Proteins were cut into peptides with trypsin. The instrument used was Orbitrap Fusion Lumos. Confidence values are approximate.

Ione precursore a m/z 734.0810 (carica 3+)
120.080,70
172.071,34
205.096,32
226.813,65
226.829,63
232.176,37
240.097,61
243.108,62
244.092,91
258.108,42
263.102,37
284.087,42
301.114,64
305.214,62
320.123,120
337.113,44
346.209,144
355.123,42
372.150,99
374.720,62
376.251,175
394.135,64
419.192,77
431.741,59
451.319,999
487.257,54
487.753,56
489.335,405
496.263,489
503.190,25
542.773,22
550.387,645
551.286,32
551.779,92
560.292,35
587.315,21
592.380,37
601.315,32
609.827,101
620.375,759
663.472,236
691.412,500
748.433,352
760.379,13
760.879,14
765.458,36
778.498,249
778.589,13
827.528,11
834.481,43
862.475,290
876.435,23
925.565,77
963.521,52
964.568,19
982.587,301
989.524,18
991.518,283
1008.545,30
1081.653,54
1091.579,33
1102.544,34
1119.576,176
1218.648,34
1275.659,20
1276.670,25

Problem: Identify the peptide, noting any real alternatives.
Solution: (+304.21)-ALMAGNEQVGFDLVK(+304.21), probability 99%

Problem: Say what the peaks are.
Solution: immonium F (120.080), internal GN (172.071), internal GF (205.096), internal EQ-H2O (240.097), internal AGN (243.108), internal NE (244.092), internal EQ (258.108), internal FD (263.102), internal GNE (301.114), tag ion (305.214), internal GFD (320.123), internal NEQ (372.150), b1 (376.251), internal VGFD (419.192), y1 (451.319), b2 (489.335), y2 (550.387), a3 (592.380), b3 (620.375), y3 (663.472), b4 (691.412), b5 (748.433), y4 (778.498), a6 (834.481), b6 (862.475), y5 (925.565), a7 (963.521), y6-H2O (964.568), y6 (982.587), b7 (991.518), y7 (1081.653), a8 (1091.579), b8-NH3 (1102.544), b8 (1119.576), b9 (1218.648), b10 (1275.659), b10 13C (1276.670)